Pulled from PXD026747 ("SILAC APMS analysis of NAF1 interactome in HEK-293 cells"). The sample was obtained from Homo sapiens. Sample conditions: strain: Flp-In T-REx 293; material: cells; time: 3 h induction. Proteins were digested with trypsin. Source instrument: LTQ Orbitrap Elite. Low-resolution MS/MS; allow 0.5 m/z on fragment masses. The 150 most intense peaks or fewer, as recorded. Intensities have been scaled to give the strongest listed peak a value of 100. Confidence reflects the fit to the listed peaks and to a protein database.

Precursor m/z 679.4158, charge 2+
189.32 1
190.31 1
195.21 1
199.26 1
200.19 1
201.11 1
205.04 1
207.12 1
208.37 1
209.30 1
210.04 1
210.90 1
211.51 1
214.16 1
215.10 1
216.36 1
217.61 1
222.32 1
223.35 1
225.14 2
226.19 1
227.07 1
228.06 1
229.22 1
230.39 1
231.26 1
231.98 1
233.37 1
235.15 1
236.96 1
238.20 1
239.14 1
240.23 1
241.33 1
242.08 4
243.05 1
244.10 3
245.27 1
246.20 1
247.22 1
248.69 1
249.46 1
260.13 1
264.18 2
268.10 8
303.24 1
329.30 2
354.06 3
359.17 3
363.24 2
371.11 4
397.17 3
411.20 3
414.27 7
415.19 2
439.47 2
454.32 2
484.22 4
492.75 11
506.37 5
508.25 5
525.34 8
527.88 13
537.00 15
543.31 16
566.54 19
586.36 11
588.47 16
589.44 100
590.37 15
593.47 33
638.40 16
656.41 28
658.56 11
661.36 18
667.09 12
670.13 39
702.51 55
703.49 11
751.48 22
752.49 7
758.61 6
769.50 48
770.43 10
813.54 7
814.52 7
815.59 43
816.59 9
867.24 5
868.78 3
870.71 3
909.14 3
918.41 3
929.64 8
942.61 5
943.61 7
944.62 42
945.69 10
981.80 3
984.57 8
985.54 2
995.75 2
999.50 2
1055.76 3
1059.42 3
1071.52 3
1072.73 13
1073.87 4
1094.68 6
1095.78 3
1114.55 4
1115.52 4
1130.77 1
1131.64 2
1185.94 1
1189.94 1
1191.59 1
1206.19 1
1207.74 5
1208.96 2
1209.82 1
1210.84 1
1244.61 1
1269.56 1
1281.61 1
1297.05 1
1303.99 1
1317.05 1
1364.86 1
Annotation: 264.18 y2, 363.24 y3, 397.17 b4-17, 414.27 b4, 415.19 b4 isotope, 525.34 b5-18, 527.88 y9-18(2+), 537.00 y9(2+), 543.31 b5, 589.44 y5, 590.37 y5 isotope, 593.47 y10(2+), 638.40 b6-18, 656.41 b6, 670.13 precursor-18(2+), 702.51 y6, 703.49 y6 isotope, 751.48 b7-18, 769.50 b7, 770.43 b7 isotope, 815.59 y7, 816.59 y7 isotope, 944.62 y8, 945.69 y8 isotope, 1055.76 y9-17, 1072.73 y9, 1073.87 y9 isotope, 1094.68 b10, 1095.78 b10 isotope, 1207.74 b11
Peptide matches: {"ATLQEILPEVLK(+4.03)": "99%"}
PTMs: a SILAC label on K12 | Elemental formula: C62H104[2H]4N14O19 | Theoretical neutral mass: 1356.8166 Da | Bonds covered: 9 of 11 | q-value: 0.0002 | Measured neutral mass: 1356.817 Da | Residues whose order the peaks leave open: A1-T2, P8-E9